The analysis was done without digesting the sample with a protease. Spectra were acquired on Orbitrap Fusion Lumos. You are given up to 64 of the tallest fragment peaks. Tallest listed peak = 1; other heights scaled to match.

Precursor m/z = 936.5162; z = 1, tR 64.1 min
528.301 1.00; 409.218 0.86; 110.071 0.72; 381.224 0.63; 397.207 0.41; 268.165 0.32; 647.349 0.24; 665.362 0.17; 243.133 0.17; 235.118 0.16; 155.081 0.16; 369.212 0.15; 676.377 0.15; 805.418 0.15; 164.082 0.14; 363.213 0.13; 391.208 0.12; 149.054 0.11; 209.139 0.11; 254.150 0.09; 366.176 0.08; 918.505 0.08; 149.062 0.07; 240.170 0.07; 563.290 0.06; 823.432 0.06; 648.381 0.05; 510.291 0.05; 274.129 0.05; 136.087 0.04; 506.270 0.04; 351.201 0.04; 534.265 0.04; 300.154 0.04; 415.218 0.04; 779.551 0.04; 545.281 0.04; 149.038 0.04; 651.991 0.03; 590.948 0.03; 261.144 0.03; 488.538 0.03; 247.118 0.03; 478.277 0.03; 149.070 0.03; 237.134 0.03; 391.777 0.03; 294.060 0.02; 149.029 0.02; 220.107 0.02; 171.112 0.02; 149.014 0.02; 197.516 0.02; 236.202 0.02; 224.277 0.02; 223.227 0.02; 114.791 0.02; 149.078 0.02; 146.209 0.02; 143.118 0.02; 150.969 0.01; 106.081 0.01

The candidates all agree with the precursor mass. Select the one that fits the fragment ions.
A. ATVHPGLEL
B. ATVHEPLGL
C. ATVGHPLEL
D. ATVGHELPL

ATVHPGLEL, candidate A. Matched b and y ions stand at 8 for A, 4 for B, 5 for C and 2 for D.

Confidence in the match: 99%
Assignments: [(261.144, "y2+"), (528.301, "y5+"), (665.362, "y6+"), (409.218, "b4+"), (506.270, "b5+"), (563.290, "b6+"), (676.377, "b7+"), (805.418, "b8+"), (243.133, "y2-H2O+"), (510.291, "y5-H2O+"), (647.349, "y6-H2O+"), (391.208, "b4-H2O+"), (545.281, "b6-H2O+"), (381.224, "a4+"), (478.277, "a5+"), (648.381, "a7+"), (918.505, "precursor-H2O+"), (143.118, "internal GL-CO"), (155.081, "internal PG"), (171.112, "internal GL"), (209.139, "internal VH-CO"), (235.118, "internal HP"), (237.134, "internal VH"), (268.165, "internal PGL"), (300.154, "internal GLE"), (397.207, "internal PGLE"), (110.071, "immonium H")]